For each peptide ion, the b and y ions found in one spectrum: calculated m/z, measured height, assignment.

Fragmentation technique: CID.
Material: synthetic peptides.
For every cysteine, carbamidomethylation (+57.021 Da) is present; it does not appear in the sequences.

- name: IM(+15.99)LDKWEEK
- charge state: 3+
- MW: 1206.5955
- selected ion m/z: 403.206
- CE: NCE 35
          mass norm. int. (%)     Annotation
--------------------------------------------
       138.581              1          y2 2+
       147.113              3             y1
       261.127             10             b2
       276.155             11             y2
       296.142              6          y4 2+
       309.170              1          b5 2+
       360.190             10          y5 2+
       374.211              3             b3
       417.703              8          y6 2+
       466.731              8          b7 2+
       474.245            100          y7 2+
       489.238              5             b4
       531.252              5          b8 2+
       547.763             90          y8 2+
       591.277              8             y4
       617.333              2             b5
       719.372              2             y5
       803.412              1             b6
       834.399              1             y6
       932.455              1             b7
$$$$

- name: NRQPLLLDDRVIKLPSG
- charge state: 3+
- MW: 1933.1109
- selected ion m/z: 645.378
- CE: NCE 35
          mass norm. int. (%)     Annotation
--------------------------------------------
       200.109              1          b3 2+
       251.155              1          y5 2+
       260.124             32             y3
       271.151              2             b2
       305.177              1          b5 2+
       357.231              1          y7 2+
       361.719              1          b6 2+
       373.208              6             y4
       399.210              3             b3
       418.261              1          b7 2+
       435.282             22          y8 2+
       475.775              1          b8 2+
       492.795             88          y9 2+
       496.263              1             b4
       501.303              5             y5
       533.288              1          b9 2+
       550.309              4         y10 2+
       609.347              3             b5
       611.339             15         b10 2+
       614.387              7             y6
       660.873              5         b11 2+
       663.393              1         y12 2+
       713.456              3             y7
       717.415             16         b12 2+
       719.935              1         y13 2+
       722.431              3             b6
       768.461              3         y14 2+
       781.462             54         b13 2+
       832.491              2         y15 2+
       835.515              2             b7
       838.004            100         b14 2+
       869.557              1             y8
       886.531              1         b15 2+
       910.541              1         y16 2+
       930.047              1         b16 2+
       950.542             56             b8
       984.584              1             y9
      1065.569              9             b9
      1099.611              1            y10
      1212.695              1            y11
      1221.670              1            b10
      1325.779              1            y12
$$$$

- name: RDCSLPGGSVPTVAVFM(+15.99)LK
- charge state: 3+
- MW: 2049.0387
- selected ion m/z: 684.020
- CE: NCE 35
          mass norm. int. (%)     Annotation
--------------------------------------------
       260.103              1          b4 2+
       260.197              1             y2
       272.135              1             b2
       327.188              1          y5 2+
       362.707              1          y6 2+
       365.171              1          b6 2+
       407.232              8             y3
       412.241              1          y7 2+
       422.193              4          b8 2+
       432.166              1             b3
       465.709              9          b9 2+
       511.291             74          y9 2+
       515.243             38         b10 2+
       519.198              2             b4
       554.301             15             y4
       563.769              4         b11 2+
       604.341              2         y11 2+
       614.293              8         b12 2+
       632.282             22             b5
       653.369             17             y5
       663.827             22         b13 2+
       699.346              8         b14 2+
       724.406             20             y6
       729.335              1             b6
       748.880             21         b15 2+
       766.431              2         y15 2+
       786.356              3             b7
       822.414             13         b16 2+
       823.475              8             y7
       843.378              5             b8
       895.932              4         b17 2+
       924.522              4             y8
       930.410             12             b9
       947.476              1         y18 2+
      1021.575            100             y9
      1029.478             56            b10
      1120.643              1            y10
      1126.531              1            b11
      1207.676              1            y11
      1227.579              1            b12
      1321.718              1            y13
      1326.647              1            b13
      1496.753              1            b15
$$$$